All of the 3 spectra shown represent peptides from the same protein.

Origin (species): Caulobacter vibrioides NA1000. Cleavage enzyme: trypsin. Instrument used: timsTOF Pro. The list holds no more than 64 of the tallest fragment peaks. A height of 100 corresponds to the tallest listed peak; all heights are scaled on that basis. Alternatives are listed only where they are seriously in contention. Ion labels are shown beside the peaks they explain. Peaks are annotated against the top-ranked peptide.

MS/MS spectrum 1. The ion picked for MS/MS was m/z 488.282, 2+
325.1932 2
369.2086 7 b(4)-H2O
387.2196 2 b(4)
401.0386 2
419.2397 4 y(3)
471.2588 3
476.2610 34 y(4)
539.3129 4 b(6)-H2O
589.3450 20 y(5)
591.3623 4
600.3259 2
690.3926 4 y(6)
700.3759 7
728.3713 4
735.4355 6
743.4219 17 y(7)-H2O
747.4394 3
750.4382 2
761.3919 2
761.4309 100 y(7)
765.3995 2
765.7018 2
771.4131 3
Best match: TIATLGFPR (99%)

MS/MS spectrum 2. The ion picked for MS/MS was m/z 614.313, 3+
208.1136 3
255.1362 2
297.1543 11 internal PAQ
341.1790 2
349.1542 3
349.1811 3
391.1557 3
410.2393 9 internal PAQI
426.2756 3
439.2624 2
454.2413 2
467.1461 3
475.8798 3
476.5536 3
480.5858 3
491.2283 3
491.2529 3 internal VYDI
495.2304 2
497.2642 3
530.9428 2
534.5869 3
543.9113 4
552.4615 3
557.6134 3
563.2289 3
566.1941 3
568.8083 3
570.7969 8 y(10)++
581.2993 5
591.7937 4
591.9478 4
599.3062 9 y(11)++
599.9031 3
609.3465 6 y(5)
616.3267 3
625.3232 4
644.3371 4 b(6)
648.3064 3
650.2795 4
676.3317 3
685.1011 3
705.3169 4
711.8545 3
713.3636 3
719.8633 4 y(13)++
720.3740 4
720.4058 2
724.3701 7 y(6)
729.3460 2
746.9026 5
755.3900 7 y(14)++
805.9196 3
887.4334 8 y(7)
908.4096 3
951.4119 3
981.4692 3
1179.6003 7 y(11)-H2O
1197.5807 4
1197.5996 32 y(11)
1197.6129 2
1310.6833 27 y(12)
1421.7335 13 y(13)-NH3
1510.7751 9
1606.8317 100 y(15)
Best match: AYPAQIGPGVYDIHSPR (99%)

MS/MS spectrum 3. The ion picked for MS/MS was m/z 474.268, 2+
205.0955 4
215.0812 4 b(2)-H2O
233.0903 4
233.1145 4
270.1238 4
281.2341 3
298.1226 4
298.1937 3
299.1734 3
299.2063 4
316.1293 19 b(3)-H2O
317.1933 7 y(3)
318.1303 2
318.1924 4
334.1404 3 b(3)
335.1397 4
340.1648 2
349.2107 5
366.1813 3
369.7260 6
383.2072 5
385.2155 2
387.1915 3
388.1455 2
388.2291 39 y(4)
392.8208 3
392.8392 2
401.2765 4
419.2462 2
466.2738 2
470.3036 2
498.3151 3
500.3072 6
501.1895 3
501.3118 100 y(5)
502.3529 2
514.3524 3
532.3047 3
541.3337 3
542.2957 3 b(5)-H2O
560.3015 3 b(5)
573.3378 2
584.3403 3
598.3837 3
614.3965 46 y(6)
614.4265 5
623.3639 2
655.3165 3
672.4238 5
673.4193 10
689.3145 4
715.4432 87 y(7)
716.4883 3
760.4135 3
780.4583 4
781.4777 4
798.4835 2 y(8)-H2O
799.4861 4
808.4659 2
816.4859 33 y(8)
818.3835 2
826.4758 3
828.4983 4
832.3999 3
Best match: MTTLLAAAR (99%)

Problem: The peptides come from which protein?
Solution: 5-methyltetrahydropteroyltriglutamate--homocysteine methyltransferase (metE, Q9AAW1).

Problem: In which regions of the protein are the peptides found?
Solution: TIATLGFPR (4-12), AYPAQIGPGVYDIHSPR (705-721), MTTLLAAAR (728-736).

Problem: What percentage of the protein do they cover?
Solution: 35 out of 777 residues (5%).